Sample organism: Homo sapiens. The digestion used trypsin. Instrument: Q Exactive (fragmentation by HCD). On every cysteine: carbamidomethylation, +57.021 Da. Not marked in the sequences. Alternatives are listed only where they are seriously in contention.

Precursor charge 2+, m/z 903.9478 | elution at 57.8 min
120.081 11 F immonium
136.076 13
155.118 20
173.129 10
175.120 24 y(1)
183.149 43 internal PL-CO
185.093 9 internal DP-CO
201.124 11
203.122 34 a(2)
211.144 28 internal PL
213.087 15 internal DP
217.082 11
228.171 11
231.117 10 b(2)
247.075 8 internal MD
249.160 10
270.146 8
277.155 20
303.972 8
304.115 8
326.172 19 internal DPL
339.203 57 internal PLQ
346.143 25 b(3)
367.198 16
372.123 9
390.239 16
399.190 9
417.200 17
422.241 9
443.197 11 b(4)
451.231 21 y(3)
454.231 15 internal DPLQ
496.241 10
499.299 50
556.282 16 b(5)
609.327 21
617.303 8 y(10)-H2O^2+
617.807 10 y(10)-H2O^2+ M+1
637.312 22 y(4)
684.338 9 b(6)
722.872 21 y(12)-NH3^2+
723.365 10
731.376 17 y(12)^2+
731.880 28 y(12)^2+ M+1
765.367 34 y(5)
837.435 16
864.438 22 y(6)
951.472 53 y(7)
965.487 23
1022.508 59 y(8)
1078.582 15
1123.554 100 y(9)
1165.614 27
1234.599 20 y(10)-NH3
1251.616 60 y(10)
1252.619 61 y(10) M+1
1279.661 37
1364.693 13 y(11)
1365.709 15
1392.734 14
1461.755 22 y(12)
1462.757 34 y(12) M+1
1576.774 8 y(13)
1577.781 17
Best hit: VMDPLQTASVQWFER
Confidence in the match: 0.99
Competing matches: -
Mods: none
Calculated mass: 1805.8771 Da
Error: +2.2 ppm
Intensity explained: 67%
Bonds covered: 12 of 14
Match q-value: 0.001
Protein match: Adenylosuccinate lyase (ADSL, P30566)
Protein positions: 315-329
Neutral mass: 1805.881 Da
Cleavage: one end was not made by the enzyme
Residues the ladder does not order: V1-M2, F13-E14